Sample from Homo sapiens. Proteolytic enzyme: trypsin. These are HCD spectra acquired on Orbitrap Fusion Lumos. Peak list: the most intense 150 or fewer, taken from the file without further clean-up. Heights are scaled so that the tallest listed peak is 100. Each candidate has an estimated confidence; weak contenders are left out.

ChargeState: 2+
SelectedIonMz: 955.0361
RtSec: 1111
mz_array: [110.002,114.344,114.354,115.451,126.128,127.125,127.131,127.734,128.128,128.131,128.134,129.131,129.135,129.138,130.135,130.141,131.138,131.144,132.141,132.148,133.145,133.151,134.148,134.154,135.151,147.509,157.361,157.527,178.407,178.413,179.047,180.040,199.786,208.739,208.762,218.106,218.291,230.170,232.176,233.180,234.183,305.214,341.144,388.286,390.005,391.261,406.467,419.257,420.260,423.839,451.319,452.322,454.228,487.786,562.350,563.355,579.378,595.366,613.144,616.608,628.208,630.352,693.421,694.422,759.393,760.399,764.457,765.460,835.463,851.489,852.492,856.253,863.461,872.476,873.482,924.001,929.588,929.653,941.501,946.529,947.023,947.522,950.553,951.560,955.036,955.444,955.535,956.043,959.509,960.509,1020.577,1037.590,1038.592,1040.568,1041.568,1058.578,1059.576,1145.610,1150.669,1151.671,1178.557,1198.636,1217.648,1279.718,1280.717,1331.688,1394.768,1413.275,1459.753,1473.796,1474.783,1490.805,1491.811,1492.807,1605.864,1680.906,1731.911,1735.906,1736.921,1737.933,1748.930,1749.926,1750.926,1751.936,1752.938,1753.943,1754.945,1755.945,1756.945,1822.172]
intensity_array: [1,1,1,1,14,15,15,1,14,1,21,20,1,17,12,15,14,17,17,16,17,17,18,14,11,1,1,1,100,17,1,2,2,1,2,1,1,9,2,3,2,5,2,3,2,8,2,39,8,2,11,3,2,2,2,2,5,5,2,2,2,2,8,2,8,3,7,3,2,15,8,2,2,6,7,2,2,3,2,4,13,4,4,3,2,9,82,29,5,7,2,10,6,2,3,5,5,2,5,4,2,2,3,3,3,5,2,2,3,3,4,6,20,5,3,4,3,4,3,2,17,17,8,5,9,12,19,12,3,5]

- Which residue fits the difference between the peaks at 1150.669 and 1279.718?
  gap=129.049; residue=glutamate (E); residue mass=129.043

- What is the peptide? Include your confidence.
  [TMTpro]-NPNELSVSANQK[TMTpro] - 99%

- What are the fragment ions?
  - y1, 451.32
- y2, 579.38
- y3, 693.42
- y4, 764.46
- y5, 851.49
- y6, 950.55
- y7, 1037.59
- y8, 1150.67
- y9, 1279.72
- y11, 1490.81
- b1, 419.26
- b3, 630.35
- b4, 759.39
- b5, 872.48
- b6, 959.51
- b7, 1058.58
- b8, 1145.61
- y2-NH3, 562.35
- y11-NH3, 1473.80
- b6-H2O, 941.50
- b7-H2O, 1040.57
- b9-H2O, 1198.64
- a1, 391.26
- parent(2+), 955.04
- internal PNE, 341.14
- internal PNEL, 454.23
- intact tag, 305.21
- tag reporter, 126.13
- tag reporter, 127.13
- tag reporter, 127.13
- tag reporter, 128.13
- tag reporter, 128.13
- tag reporter, 128.13
- tag reporter, 129.13
- tag reporter, 129.14
- tag reporter, 129.14
- tag reporter, 130.14
- tag reporter, 130.14
- tag reporter, 131.14
- tag reporter, 131.14
- tag reporter, 132.14
- tag reporter, 132.15
- tag reporter, 133.15
- tag reporter, 133.15
- tag reporter, 134.15
- tag reporter, 134.15
- tag reporter, 135.15
- b1 iso1, 420.26
- y1 iso1, 452.32
- y3 iso1, 694.42
- b4 iso1, 760.40
- y4 iso1, 765.46
- y5 iso1, 852.49
- y6 iso1, 951.56
- y7 iso1, 1038.59
- b7 iso1, 1059.58
- y8 iso1, 1151.67
- y9 iso1, 1280.72

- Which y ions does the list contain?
  y1, y2, y3, y4, y5, y6, y7, y8, y9 and y11.

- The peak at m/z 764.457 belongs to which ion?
  m/z 764.457 represents y4, namely the last 4 residues (ANQK), charge 1+.

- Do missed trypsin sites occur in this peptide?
  Missed sites: 0.